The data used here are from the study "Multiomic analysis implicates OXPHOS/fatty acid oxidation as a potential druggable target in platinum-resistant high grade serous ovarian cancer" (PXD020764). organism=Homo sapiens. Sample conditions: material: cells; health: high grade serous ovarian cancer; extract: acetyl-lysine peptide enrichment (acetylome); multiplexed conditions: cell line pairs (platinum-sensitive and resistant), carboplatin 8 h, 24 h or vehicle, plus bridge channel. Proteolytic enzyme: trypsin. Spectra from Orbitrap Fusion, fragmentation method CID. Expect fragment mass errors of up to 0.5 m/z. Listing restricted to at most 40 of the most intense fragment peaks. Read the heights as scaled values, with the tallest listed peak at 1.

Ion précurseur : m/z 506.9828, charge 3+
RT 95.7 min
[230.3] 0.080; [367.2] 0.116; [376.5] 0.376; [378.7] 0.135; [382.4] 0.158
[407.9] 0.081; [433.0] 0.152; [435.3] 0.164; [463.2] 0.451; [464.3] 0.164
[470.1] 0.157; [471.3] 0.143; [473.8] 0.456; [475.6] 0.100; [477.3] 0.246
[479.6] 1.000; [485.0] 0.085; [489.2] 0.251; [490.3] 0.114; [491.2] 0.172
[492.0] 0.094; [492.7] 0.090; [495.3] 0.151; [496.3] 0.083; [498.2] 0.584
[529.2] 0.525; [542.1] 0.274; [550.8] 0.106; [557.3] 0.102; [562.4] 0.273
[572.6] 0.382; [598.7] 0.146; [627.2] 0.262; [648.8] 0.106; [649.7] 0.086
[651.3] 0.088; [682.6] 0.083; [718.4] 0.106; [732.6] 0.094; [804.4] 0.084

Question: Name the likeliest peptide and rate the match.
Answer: [+229.1629]-AMELLK[+42.0106]VSK[+229.1629]
Conf.: good

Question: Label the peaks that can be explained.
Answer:
367.2 y4(2+)
376.5 y1
463.2 y2
464.3 y2 iso1
479.6 b6(2+)
529.2 b7(2+)
562.4 y3
572.6 b8(2+)
732.6 y4

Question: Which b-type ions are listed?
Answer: b6, b7 and b8.

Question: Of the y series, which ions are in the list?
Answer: y1, y2, y3 and y4.